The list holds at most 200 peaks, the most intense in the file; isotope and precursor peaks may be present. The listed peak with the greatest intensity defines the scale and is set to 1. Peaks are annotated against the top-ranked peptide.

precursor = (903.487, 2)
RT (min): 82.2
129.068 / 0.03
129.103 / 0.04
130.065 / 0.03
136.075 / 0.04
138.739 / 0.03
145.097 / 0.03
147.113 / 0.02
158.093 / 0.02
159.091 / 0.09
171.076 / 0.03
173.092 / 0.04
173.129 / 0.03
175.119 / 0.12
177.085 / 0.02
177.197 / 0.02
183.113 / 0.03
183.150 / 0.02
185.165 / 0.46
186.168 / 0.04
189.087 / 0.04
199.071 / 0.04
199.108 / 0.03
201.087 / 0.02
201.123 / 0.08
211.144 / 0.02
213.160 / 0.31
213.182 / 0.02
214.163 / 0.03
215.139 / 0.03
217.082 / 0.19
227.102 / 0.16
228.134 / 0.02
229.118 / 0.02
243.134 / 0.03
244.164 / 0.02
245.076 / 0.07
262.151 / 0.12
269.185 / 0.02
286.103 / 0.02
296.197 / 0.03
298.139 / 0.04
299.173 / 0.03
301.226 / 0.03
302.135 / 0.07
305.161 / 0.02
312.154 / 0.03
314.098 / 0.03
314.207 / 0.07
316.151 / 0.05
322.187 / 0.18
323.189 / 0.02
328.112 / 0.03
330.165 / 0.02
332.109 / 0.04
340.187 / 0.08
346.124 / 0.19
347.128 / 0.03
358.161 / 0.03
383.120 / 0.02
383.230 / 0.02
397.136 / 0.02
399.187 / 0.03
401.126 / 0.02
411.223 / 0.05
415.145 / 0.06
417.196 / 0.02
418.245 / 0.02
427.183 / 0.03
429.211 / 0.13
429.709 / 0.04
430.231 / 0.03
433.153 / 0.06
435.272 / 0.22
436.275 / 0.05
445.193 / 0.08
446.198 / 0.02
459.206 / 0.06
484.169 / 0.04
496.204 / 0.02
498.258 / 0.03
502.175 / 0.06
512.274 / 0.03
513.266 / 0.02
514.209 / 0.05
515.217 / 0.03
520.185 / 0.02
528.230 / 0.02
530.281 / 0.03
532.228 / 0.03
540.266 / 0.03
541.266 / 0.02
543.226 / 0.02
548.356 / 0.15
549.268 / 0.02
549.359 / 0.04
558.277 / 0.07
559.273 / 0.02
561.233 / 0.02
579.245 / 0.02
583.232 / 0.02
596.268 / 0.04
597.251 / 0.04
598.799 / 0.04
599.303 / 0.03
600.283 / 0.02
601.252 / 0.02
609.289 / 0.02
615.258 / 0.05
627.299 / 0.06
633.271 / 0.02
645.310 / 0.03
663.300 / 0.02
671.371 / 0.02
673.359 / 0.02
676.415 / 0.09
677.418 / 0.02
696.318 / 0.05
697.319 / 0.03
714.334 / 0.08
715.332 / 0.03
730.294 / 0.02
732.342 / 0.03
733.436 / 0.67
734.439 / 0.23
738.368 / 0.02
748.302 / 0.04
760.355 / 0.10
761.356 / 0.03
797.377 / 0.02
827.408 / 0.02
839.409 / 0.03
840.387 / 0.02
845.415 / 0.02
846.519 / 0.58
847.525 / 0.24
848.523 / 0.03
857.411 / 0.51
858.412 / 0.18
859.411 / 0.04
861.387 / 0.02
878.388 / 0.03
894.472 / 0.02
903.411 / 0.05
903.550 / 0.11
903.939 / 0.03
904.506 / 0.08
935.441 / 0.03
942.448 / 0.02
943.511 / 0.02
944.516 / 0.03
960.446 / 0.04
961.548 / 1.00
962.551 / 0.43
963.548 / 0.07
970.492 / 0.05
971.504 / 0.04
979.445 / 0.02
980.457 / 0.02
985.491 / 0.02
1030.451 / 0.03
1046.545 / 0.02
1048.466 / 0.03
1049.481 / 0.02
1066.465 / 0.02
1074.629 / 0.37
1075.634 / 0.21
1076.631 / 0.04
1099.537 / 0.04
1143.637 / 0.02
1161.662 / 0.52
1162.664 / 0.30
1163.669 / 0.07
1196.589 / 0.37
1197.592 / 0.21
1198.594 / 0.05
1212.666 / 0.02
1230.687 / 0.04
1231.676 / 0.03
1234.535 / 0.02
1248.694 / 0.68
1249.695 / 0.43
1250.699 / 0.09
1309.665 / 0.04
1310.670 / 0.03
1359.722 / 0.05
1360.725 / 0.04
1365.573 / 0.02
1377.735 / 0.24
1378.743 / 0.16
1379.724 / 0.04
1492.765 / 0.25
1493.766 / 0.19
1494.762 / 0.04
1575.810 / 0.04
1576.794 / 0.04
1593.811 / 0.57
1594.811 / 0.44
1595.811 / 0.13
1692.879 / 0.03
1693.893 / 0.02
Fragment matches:
175.119 → y1
322.187 → y2
435.272 → y3
548.356 → y4
676.415 → y5
733.436 → y6
846.519 → y7
961.548 → y8
1074.629 → y9
1161.662 → y10
1248.694 → y11
1377.735 → y12
1492.765 → y13
1593.811 → y14
1692.879 → y15
213.160 → b2
314.207 → b3
558.277 → b5
645.310 → b6
732.342 → b7
960.446 → b9
158.093 → y1-NH3
305.161 → y2-NH3
418.245 → y3-NH3
944.516 → y8-NH3
1230.687 → y11-H2O
1359.722 → y12-H2O
738.368 → y13-NH3(2+)
1575.810 → y14-H2O
1576.794 → y14-NH3
296.197 → b3-H2O
411.223 → b4-H2O
540.266 → b5-H2O
627.299 → b6-H2O
714.334 → b7-H2O
827.408 → b8-H2O
942.448 → b9-H2O
185.165 → a2
530.281 → a5
894.472 → parent-H2O(2+)
173.129 → int. VT-CO
183.113 → int. VT-H2O
189.087 → int. TD-CO
199.071 → int. TD-H2O
201.123 → int. VT
217.082 → int. TD
229.118 → int. ID
245.076 → int. DE
298.139 → int. VTD-H2O
299.173 → int. LGQ
314.098 → int. DES-H2O
316.151 → int. VTD
328.112 → int. TDE-H2O
332.109 → int. DES
346.124 → int. TDE
417.196 → int. ESSI
433.153 → int. TDES
445.193 → int. VTDE
186.168 → a2 13C
214.163 → b2 13C
323.189 → y2 13C
347.128 → int. TDE 13C
436.275 → y3 13C
446.198 → int. VTDE 13C
541.266 → b5-H2O 13C
549.359 → y4 13C
677.418 → y5 13C
715.332 → b7-H2O 13C
734.439 → y6 13C
847.525 → y7 13C
848.523 → y7 13C2
962.551 → y8 13C
963.548 → y8 13C2
1075.634 → y9 13C
1076.631 → y9 13C2
1162.664 → y10 13C
1163.669 → y10 13C2
1249.695 → y11 13C
1250.699 → y11 13C2
1360.725 → y12-H2O 13C
1378.743 → y12 13C
1493.766 → y13 13C
1494.762 → y13 13C2
1594.811 → y14 13C
1595.811 → y14 13C2
1693.893 → y15 13C
Top candidate: IVTDESSIDLGQILFR
ID confidence: confident
Alternative assignments: none
PTMs: none; Molecular formula: C80H132N20O27; Share of listed intensity explained: 70%; Backbone bonds with an ion: 15 of 15; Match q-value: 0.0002; Protein: HYDIN/VesB/CFA65-like Ig-like domain-containing protein (PBR_1633, D8DVM6); Residues: 24-39; Organism: Segatella baroniae; Order not shown by the fragments: none

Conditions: Sample from Segatella baroniae B14. Proteolysis: trypsin. The peptide ions were fragmented by HCD; the mass spectrometer was Q Exactive HF.